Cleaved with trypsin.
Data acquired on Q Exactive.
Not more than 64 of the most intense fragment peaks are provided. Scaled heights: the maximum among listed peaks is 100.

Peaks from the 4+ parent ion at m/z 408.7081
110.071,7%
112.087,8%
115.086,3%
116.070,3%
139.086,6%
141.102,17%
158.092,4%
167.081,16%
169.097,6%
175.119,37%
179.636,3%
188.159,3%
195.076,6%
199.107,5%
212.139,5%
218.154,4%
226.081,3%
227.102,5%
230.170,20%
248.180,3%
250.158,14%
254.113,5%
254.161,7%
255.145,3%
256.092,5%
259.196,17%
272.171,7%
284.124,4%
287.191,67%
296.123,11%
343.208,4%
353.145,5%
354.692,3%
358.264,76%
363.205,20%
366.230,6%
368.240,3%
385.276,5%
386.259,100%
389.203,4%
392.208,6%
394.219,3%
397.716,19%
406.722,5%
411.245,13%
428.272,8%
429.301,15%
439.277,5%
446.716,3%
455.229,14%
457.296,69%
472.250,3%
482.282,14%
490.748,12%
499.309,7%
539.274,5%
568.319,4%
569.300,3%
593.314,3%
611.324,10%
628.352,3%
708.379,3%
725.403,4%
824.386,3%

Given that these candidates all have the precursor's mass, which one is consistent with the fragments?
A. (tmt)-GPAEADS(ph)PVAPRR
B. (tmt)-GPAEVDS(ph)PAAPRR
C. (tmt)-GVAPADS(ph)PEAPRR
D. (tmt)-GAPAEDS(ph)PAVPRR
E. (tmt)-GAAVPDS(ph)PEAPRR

(tmt)-GVAPADS(ph)PEAPRR, choice C.

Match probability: 0.99
Peak annotations: 386.259 b2; 358.264 a2; 457.296 b3; 287.191 b1; 175.119 y1; 230.170 tag ion; 363.205 y6^2+; 397.716 y7-H3PO4^2+; 141.102 int. AP-CO; 259.196 a1; 429.301 a3; 482.282 y4-NH3; 455.229 y8-H3PO4^2+; 250.158 y4^2+; 411.245 y3-NH3; 490.748 y9-H3PO4^2+; 611.324 y5-NH3; 112.087 imm. R-NH3; 428.272 y3; 254.161 int. PR; 499.309 y4; 169.097 int. AP; 227.102 int. PE; 539.274 y10-H3PO4^2+; 199.107 int. PE-CO; 284.124 int. PAD; 158.092 y1-NH3; 725.403 y6; 354.692 y6-NH3^2+; 708.379 y6-NH3; 628.352 y5